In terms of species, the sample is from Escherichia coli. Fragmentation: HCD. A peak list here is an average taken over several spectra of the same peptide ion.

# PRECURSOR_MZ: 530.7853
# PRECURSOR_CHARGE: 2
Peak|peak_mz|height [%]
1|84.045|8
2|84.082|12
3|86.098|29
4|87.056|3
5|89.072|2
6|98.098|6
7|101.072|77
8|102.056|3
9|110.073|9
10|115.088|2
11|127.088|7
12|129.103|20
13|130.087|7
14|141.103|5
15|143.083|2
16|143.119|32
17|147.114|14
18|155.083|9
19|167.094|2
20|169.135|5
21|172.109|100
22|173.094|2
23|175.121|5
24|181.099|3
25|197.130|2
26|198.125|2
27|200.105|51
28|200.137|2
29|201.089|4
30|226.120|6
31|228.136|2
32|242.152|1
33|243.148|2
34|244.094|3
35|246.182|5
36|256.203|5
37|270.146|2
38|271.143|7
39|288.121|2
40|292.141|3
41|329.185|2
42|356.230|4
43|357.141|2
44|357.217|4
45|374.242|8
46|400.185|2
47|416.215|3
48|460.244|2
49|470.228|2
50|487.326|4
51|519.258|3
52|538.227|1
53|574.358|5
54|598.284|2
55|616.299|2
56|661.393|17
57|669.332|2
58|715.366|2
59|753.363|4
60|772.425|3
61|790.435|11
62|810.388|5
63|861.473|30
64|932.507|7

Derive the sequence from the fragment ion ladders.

The precursor m/z of 530.7853 at charge 2+ translates to a neutral mass of 1059.556 Da.

y ladder, read from the C-terminal end, beginning with water plus a proton (19.018):
y1 147.114: +128.096 = K
y2 246.182: +99.068 = V
y3 374.242: +128.060 = Q
y4 487.326: +113.084 = L/I
y5 574.358: +87.032 = S
y6 661.393: +87.035 = S
y7 790.435: +129.042 = E
y8 861.473: +71.038 = A
y9 932.507: +71.034 = A
Interval from the last y ion to the full peptide (MH+): 128.06 = a gap that may be Q, or A + G (this step gives no order)

With a proton (1.007) as the starting point, the b ladder from the N-terminus reads:
b2 200.105: +199.098 = a gap that may be A + Q (this step gives no order)
b3 271.143: +71.038 = A
b4 400.185: +129.042 = E

Together the steps give [gap 128.06]AAESSLQVK, with each open stretch written as its mass. L stands for leucine or isoleucine, which have the same mass.

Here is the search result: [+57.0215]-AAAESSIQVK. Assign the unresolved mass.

[+57.0215]-A accounts for the 128.06 gap (calc. 128.059).
The whole peptide comes to 1059.556 Da, against 1059.556 measured.

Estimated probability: 0.99
Marked peaks: 84.045 Imm-E-H2O | 84.082 Imm-K-NH3 | 86.098 Imm-L/I | 101.072 a1 | 102.056 Imm-E | 115.088 AA-CO internal | 129.103 y1-H2O | 130.087 y1-NH3 | 143.083 AA internal | 147.114 y1 | 172.109 a2 | 173.094 AE-CO internal | 200.105 b2 | 200.137 QV-CO internal | 201.089 AE internal | 228.136 QV internal | 242.152 IQ internal | 243.148 a3 | 246.182 y2 | 271.143 b3 | 288.121 AES internal | 329.185 SIQ internal | 356.230 y3-H2O | 357.217 y3-NH3 | 374.242 y3 | 400.185 b4 | 416.215 SSIQ internal | 487.326 y4 | 574.358 y5 | 661.393 y6 | 669.332 b7-H2O | 772.425 y7-H2O | 790.435 y7 | 861.473 y8 | 932.507 y9